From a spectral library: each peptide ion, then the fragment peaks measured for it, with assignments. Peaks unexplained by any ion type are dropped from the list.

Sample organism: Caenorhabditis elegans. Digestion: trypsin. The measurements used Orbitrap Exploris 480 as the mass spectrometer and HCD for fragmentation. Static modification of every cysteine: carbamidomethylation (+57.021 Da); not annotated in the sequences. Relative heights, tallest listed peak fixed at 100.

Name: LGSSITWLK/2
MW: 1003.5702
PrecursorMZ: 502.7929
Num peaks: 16
129.1015 35 y1-H2O+
130.0857 22 y1-NH3+
143.1167 33 a2+
147.1120 60 y1+
159.0908 54 imm. W
171.1119 60 b2+
258.1418 15 b3+
260.1956 30 y2+
446.2778 18 y3+
547.3179 36 y4+
660.4032 19 y5+
747.4334 26 y6+
817.4475 15 y7-NH3+
834.4667 55 y7+
873.4778 14 y8-H2O+
891.4860 100 y8+
P(correct): 0.99